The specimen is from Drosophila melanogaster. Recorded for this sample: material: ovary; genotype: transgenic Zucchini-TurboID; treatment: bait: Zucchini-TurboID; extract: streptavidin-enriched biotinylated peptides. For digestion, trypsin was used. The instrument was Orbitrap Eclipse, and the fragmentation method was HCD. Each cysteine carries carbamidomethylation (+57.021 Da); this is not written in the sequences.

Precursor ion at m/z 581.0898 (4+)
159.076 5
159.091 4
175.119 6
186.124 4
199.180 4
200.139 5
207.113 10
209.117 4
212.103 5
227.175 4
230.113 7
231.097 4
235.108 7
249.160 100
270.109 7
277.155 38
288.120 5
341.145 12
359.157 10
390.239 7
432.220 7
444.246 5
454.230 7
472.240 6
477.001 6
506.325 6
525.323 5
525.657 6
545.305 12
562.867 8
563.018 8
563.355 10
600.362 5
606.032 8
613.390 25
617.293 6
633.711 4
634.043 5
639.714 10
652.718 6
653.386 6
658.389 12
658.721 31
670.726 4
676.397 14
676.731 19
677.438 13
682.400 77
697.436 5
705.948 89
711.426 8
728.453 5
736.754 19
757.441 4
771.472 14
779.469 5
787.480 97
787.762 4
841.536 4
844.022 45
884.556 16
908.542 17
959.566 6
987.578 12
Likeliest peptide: LYAGTELYGKTLAVLGLGRIGR, 0.99
Modifications: none | Formula: C106H177N29O29 | Theoretical neutral mass: 2320.3267 Da | Precursor error: +1.5 ppm | Share of listed intensity explained: 78% | Bonds covered: 15 of 21 | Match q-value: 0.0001 | Protein match: GH03305p (Phgdh, Q9VKI8) | Position in protein: 137-158 | Precursor neutral mass: 2320.330 Da | Residues the ladder does not order: A13-V14, G16-G21
Marked peaks: y1 at 175.119, y7 at 728.453, y8 at 841.536, y10 2+ at 506.325, y11 2+ at 562.867, y12 2+ at 613.390, y13 2+ at 677.438, y14 2+ at 705.948, y15 2+ at 787.480, y15 3+ at 525.323, y16 2+ at 844.022, y16 3+ at 563.018, y17 2+ at 908.542, y17 3+ at 606.032, y18 3+ at 639.714, y19 2+ at 987.578, y19 3+ at 658.721, y20 3+ at 682.400, y21 3+ at 736.754, b2 at 277.155, y7-NH3 at 711.426, y14-NH3 2+ at 697.436, b6-H2O at 617.293, a2 at 249.160, GT internal at 159.076, GK internal at 186.124, YA-CO internal at 207.113, AGT-H2O internal at 212.103, AGT internal at 230.113, TE internal at 231.097, YA internal at 235.108, GTE-H2O internal at 270.109, GTE internal at 288.120, AGTE internal at 359.157, y15 3+ isotope at 525.657, y16 3+ isotope at 563.355